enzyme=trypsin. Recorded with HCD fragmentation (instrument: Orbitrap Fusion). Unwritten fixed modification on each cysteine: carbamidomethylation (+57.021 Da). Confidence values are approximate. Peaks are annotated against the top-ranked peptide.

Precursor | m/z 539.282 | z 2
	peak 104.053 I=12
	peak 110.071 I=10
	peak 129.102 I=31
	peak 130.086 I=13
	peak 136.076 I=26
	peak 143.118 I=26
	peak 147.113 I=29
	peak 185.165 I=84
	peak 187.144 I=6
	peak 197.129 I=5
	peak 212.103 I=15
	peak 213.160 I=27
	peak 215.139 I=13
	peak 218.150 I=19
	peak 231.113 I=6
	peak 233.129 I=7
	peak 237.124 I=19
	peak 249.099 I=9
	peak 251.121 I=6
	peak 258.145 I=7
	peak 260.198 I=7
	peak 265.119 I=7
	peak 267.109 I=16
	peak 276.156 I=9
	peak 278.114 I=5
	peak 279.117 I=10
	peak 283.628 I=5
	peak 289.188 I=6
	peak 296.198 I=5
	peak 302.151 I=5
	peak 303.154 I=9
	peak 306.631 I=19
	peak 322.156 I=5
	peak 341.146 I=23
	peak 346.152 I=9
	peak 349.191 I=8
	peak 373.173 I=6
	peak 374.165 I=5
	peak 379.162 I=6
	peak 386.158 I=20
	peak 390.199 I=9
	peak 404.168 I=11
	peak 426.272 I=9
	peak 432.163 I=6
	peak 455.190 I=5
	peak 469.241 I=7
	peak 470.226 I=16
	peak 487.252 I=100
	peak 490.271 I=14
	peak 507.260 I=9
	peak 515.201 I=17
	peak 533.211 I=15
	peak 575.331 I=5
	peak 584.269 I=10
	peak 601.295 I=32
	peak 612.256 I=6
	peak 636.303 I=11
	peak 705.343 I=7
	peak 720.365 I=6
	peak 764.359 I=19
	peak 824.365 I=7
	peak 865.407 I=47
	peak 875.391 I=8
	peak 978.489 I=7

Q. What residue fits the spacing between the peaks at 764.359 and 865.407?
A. Gap: 101.048 | Match: threonine (T) | Residue mass: 101.048

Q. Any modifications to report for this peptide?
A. No, there is none to report.

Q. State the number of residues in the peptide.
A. It has 9 residues.

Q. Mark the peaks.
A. 129.102 -> y1-H2O+, 130.086 -> y1-NH3+, 136.076 -> immonium Y, 147.113 -> y1+, 185.165 -> a2+, 187.144 -> LT-CO internal, 197.129 -> LT-H2O internal, 212.103 -> NP internal, 213.160 -> b2+, 215.139 -> LT internal, 237.124 -> TY-CO internal, 258.145 -> y2-H2O+, 265.119 -> TY internal, 276.156 -> y2+, 278.114 -> YN internal, 296.198 -> b3-H2O+, 341.146 -> PNE internal, 373.173 -> y3-NH3+, 374.165 -> y6-NH3++, 379.162 -> TYN internal, 390.199 -> y3+, 455.190 -> NPNE internal, 469.241 -> y4-H2O+, 470.226 -> y4-NH3+, 487.252 -> y4+, 584.269 -> y5-NH3+, 601.295 -> y5+, 764.359 -> y6+, 865.407 -> y7+, 978.489 -> y8+

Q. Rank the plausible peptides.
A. VLTYNPNEK
Certainty: very high, 99%
Probably co-isolated: EHHEPYGMESAMAK, charge 3, m/z 539.57; its peaks: 218.150 -> y2+, 267.109 -> b2+, 349.191 -> y3+, 404.168 -> b3+, 507.260 -> y5+, 533.211 -> b4+, 636.303 -> y6+, 824.365 -> y8+